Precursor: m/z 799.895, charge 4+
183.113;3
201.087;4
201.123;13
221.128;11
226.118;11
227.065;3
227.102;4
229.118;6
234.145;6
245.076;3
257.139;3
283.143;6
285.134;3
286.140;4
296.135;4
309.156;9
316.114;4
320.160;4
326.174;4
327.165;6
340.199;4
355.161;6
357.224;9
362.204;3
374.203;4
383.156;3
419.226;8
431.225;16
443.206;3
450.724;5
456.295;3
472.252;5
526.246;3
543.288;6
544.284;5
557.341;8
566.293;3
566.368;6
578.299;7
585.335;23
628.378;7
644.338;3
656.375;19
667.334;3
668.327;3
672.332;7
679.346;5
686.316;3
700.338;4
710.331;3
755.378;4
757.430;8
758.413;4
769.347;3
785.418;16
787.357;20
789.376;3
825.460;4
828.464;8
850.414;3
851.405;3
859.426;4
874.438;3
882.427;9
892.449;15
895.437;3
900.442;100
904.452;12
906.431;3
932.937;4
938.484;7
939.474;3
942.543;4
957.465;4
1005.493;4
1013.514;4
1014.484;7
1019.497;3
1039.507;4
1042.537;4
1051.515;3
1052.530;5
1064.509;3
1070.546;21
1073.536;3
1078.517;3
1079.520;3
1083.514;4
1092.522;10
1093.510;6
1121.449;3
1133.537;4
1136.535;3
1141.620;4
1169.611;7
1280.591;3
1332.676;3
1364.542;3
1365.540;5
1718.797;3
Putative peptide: ISRVEAEDLGVYFC(+57.02)SQSTH(+57.02)VPPTFGGGTK
Reliability: more likely than not, 65%
Alternative assignments: something else, less likely, 35%
Observed mass: 3195.551 Da
Labelled peaks: 900.442: b8, 585.335: b5, 1070.546: b10, 656.375: b6, 785.418: b7, 431.225: y9²⁺, 201.123: b2, 1092.522: y20²⁺, 882.427: b8-H2O, 357.224: b3, 557.341: a5, 419.226: y5, 1169.611: b11, 628.378: a6, 229.118: internal-VE, 472.252: y10-NH3²⁺, 1052.530: b10-H2O, 450.724: b8²⁺, 286.140: internal-DLG, 320.160: internal-GVY, 1141.620: a11, 316.114: internal-AED, 1013.514: b9, 932.937: y17²⁺, 1083.514: y20-H2O²⁺, 201.087: internal-EA, 296.135: internal-TH(+57.02), 340.199: b3-NH3, 667.334: y7, 566.293: y6, 227.065: internal-ED-H2O, 362.204: y4, 456.295: b4, 245.076: internal-ED, 1332.676: b12, 183.113: b2-H2O

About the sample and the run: Digestion protease: trypsin. Fragmentation by HCD; spectra measured on Q Exactive.